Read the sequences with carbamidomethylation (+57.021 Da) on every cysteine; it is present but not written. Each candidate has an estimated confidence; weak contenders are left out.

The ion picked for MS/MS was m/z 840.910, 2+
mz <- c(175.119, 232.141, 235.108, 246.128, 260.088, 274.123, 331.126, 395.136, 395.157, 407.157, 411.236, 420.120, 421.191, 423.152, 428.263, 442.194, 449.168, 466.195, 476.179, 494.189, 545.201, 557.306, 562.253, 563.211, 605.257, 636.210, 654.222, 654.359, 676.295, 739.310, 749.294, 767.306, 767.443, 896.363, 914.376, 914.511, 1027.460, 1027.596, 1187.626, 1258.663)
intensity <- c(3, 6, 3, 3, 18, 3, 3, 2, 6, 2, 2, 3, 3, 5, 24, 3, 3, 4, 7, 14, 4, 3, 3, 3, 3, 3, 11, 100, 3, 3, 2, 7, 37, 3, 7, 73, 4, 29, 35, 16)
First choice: SGDYACIFLPEPVGR
Chance of being right: 0.99
Formula: C75H113N19O23S | Monoisotopic mass: 1679.7977 Da | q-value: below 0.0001
Peak annotations: 175.119 (y1); 232.141 (y2); 235.108 (internal YA); 246.128 (internal CI-CO); 260.088 (b3); 274.123 (internal CI); 395.136 (internal YAC); 395.157 (a4); 407.157 (internal GDYA); 411.236 (y4-NH3); 421.191 (internal CIF); 423.152 (b4); 428.263 (y4); 466.195 (a5); 476.179 (b5-H2O); 494.189 (b5); 557.306 (y5); 636.210 (b6-H2O); 654.222 (b6); 654.359 (y6); 739.310 (a7); 749.294 (b7-H2O); 767.306 (b7); 767.443 (y7); 896.363 (b8-H2O); 914.376 (b8); 914.511 (y8); 1027.460 (b9); 1027.596 (y9); 1187.626 (y10); 1258.663 (y11)

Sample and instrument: The sample material stems from Cricetulus griseus. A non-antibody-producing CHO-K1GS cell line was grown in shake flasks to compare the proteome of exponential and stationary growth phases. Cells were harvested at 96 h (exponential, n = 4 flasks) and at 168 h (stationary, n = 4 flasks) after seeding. Sample details: strain: CHO-K1GS (non-antibody producing); material: cell pellet; medium: CD FortiCHO with 4 mM L-glutamine; treatment: cycloheximide before harvest; dose: 100 µg/ml for 5 min; time: 96 h (exponential phase). Digestion enzyme: trypsin. The fragmentation method was HCD, and the measurements were made on Orbitrap Eclipse.